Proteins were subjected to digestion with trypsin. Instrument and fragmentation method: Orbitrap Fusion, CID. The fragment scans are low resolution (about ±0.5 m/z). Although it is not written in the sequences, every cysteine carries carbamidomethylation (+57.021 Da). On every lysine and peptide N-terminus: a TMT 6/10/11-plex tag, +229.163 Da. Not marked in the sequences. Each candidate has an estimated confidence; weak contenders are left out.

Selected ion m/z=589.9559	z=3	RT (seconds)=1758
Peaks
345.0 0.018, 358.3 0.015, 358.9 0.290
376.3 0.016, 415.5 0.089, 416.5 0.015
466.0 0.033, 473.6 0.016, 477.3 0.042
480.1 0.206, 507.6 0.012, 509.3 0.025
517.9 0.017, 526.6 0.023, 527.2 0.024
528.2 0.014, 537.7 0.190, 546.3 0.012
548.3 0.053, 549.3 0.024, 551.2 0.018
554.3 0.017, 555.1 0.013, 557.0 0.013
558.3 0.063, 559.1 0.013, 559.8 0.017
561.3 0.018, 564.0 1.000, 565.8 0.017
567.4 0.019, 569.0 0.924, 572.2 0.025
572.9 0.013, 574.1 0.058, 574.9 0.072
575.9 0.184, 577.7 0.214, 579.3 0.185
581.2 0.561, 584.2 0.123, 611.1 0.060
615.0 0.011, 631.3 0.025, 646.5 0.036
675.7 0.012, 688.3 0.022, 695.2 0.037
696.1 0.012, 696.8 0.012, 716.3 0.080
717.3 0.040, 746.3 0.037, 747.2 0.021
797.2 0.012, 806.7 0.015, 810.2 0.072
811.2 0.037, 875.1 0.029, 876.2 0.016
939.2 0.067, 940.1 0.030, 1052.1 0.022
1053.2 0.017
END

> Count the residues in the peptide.
The peptide is 13 residues long.

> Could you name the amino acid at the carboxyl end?
Arginine (R).

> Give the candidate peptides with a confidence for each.
YSVHLEDM(ox)ATNSR
Probability: 99%

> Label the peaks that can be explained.
b4^2 or y3-NH3 at 358.9, b5^2 at 415.5, y4 at 477.3, b2 at 480.1, y9^2 at 526.6, b7^2 at 537.7, y5 at 548.3, y5 M+1 at 549.3, b3 at 579.3, p-H2O^3 at 584.2, b9^2 at 646.5, y6 at 695.2, y6 M+1 at 696.1, b4 at 716.3, b4 M+1 at 717.3, y7 at 810.2, y8 at 939.2, y8 M+1 at 940.1

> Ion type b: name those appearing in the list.
b2, b3, b4, b5, b7 and b9.